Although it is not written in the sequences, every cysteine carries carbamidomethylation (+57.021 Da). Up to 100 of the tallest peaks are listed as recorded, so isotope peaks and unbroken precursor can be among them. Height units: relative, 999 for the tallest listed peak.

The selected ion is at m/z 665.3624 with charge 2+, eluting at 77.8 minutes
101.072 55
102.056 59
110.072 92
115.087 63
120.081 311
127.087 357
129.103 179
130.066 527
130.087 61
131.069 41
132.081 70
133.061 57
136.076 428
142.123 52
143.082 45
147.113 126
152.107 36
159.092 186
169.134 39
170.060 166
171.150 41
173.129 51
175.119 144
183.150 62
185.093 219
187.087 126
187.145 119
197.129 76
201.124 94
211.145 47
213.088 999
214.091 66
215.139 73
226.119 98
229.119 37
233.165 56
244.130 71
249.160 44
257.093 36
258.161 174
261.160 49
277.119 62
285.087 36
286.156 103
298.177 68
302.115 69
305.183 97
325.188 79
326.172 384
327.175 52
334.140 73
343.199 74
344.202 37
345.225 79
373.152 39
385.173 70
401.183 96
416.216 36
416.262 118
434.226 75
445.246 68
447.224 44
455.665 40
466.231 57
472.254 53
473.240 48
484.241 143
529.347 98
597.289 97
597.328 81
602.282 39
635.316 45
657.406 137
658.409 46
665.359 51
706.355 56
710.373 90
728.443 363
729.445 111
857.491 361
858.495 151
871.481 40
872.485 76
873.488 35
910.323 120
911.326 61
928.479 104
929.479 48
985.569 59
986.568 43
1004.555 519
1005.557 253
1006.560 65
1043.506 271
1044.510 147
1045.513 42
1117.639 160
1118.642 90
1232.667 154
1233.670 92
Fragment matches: 213.088: b2, 1004.555: y9, 326.172: b3, 728.443: y7, 857.491: y8, 120.081: Imm-F, 1005.557: y9 iso1, 185.093: a2, 1117.639: y10, 1232.667: y11, 858.495: y8 iso1, 175.119: y1, 657.406: y6, 416.262: y4, 729.445: y7 iso1, 529.347: y5, 1233.670: y11 iso1, 1118.642: y10 iso1, 345.225: y3, 298.177: a3, 445.246: a4, 214.091: b2 iso1, 1006.560: y9 iso2, 102.056: Imm-E, 101.072: Imm-Q, 327.175: b3 iso1, 665.359: precursor^2+, 473.240: b4, 658.409: y6 iso1, 602.282: b5
Candidates, best first:
- PDIFEAQIAGLR [99%]
Calculated monoisotopic mass: 1328.7089 Da; Mass error: +1.0 ppm; Intensity explained: 45%; Backbone bonds with an ion: 10 of 11; Protein's organism: Homo sapiens; Measured neutral mass: 1328.710 Da

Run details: The sample was prepared from Homo sapiens. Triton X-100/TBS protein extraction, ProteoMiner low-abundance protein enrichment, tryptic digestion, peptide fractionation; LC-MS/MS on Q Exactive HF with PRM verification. Sample details: material: bladder tissue; method: LC-MS/MS, Q Exactive HF. Frag. method: HCD.